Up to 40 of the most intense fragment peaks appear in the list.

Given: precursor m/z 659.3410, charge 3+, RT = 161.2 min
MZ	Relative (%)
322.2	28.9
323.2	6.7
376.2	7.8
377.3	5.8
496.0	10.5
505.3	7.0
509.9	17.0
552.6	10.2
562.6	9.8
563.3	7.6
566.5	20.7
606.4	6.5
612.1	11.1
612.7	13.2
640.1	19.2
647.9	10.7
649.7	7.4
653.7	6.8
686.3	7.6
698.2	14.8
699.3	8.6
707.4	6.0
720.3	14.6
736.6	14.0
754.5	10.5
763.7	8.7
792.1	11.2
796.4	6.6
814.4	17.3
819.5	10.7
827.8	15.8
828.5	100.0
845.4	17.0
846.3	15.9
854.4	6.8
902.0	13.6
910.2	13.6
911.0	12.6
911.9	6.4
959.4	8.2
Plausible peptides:
1) (+229.16)-RPPSGFFLFC(+57.02)SEFR (confidence 0.99)
Calculated mass: 1974.9977 Da; Mass error: +1.7 ppm; Intensity explained: 37%; Bond coverage: 7 of 13; Source protein: High mobility group protein B3 (HMGB3, O15347); Precursor neutral mass: 1975.001 Da; Residues the ladder does not order: P2-F7, F13-R14
What each peak is:
322.2	y2
509.9	b7(2+)
563.3	b3-17
566.5	b8(2+)
640.1	b9(2+)
698.2	y5
699.3	y5 isotope
707.4	b5-17
720.3	b10(2+)
754.5	b11-18(2+)
763.7	b11(2+)
796.4	y13(2+)
827.8	b12(2+)
845.4	y6
854.4	b6-17

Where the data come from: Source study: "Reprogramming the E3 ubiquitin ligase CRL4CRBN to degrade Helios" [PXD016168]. Species of origin: Homo sapiens. Sample details: run type: fraction series; strain: Jurkat; material: cells; health: T-cell acute lymphoblastic leukemia cell line; time: 4 hours; tmt channels: vehicle (DMSO) x3, ALV1 1 µM, ALV2 1 µM; fraction: 6. Proteins were cut into peptides with trypsin. Acquisition: CID on Orbitrap Fusion Lumos. Fragments were measured at unit resolution, so match them within 0.5 m/z.